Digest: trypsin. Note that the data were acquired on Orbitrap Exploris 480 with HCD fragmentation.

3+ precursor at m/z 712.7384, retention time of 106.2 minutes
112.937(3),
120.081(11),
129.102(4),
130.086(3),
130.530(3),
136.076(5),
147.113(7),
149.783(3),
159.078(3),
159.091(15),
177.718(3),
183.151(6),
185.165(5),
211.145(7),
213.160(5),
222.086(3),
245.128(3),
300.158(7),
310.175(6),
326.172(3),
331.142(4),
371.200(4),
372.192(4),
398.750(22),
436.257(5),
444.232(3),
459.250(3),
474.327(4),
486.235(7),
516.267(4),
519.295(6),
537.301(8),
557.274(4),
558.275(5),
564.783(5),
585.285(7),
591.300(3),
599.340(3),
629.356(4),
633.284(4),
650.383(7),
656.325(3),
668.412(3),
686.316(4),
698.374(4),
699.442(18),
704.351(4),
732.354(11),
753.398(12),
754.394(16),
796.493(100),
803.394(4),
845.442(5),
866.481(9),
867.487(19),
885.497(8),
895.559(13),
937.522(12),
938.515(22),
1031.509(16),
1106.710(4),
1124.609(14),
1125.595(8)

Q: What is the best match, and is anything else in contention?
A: LVDQEFLADPLVPPQLTIK
Reliability: firm

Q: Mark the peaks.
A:
  796.493 y7
  398.750 y7^2
  699.442 y6
  1031.509 b9
  895.559 y8
  732.354 b6
  120.081 imm. F
  537.301 int PPQLT
  211.145 int PL
  585.285 b5
  650.383 int PPQLTI
  147.113 y1
  183.151 int PL-28
  310.175 b3-18
  185.165 a2
  845.442 b7
  436.257 int PPQL
  213.160 b2
  129.102 y1-18
  474.327 y4
  326.172 int DPL
  130.086 y1-17
Likely co-fragmented peptide: ADIWALGC(+57.02)LLYK (2+), giving b3 300.158, b4 486.235, b5 557.274, y6 753.398, y7 866.481, y8 937.522